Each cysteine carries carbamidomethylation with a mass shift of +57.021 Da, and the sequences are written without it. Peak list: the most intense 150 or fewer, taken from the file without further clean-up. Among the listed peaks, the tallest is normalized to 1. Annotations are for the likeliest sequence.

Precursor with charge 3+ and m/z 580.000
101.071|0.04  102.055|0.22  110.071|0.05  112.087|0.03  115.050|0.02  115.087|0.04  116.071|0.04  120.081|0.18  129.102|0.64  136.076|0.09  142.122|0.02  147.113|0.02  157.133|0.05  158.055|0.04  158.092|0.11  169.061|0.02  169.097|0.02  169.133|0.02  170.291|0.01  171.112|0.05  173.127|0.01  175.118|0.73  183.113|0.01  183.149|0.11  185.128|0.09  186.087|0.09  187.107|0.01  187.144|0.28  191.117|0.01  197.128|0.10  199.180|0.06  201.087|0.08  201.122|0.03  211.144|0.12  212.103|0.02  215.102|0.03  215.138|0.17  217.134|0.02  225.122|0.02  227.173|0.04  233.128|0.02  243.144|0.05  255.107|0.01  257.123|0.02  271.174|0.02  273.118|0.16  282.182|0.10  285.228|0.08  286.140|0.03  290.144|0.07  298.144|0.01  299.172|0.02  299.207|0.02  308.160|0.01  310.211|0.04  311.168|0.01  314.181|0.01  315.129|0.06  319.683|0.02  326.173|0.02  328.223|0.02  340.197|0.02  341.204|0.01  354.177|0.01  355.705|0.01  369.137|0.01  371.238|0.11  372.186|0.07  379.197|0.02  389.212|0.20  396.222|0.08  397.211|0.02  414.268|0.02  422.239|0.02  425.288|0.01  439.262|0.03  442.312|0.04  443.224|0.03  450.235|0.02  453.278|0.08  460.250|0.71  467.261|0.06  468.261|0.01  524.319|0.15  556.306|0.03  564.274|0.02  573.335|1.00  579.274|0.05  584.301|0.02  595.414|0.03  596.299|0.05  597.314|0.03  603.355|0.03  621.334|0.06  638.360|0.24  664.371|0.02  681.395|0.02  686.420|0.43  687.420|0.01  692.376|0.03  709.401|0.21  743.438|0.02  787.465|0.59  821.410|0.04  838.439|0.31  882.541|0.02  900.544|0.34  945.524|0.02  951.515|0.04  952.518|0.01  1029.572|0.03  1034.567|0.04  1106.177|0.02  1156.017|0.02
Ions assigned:
- immonium E, 102.055
- immonium R-NH3, 112.087
- b2+, 115.050
- int(LA-CO), 157.133
- y1-NH3+, 158.092
- int(AV), 171.112
- y1+, 175.118
- int(PL-CO), 183.149
- int(LA), 185.128
- int(AN), 186.087
- int(VD-CO), 187.107
- int(LT-CO), 187.144
- int(LT-H2O), 197.128
- int(LL-CO), 199.180
- int(AE), 201.087
- int(PL), 211.144
- int(VD), 215.102
- int(LT), 215.138
- int(LL), 227.173
- b3+, 243.144
- int(ANA), 257.123
- y2-NH3+, 273.118
- int(PLA), 282.182
- int(AVD), 286.140
- y2+, 290.144
- int(LAN), 299.172
- int(LTL-H2O), 310.211
- b7-NH3++, 311.168
- int(NAE), 315.129
- b7++, 319.683
- int(LTL), 328.223
- b4+, 340.197
- y3-NH3+, 372.186
- y3+, 389.212
- int(PLAN), 396.222
- a5+, 425.288
- y4-NH3+, 443.224
- b5+, 453.278
- y4+, 460.250
- b10-H2O++, 467.261
- b6+, 524.319
- y5-NH3+, 556.306
- y5+, 573.335
- int(PLANAE), 596.299
- b7-NH3+, 621.334
- b7+, 638.360
- y6+, 686.420
- y6+ M+1, 687.420
- b8-NH3+, 692.376
- b8+, 709.401
- y7+, 787.465
- b9-NH3+, 821.410
- b9+, 838.439
- y8-H2O+, 882.541
- y8+, 900.544
- b10+, 951.515
- b10+ M+1, 952.518
- b11-H2O+, 1034.567
Peptide call: GGKPLANAELTLLAVDR
Certainty: 99%
Backbone bonds with an ion: 15 of 16
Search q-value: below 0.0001
Source protein: Alpha-2-macroglobulin domain-containing protein (HMPREF9195_01660, A0AA87NR55)
Neutral mass: 1736.978 Da

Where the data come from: Conditions of this sample: material: cell pellet. The proteins were cleaved with trypsin. MS used: Q Exactive.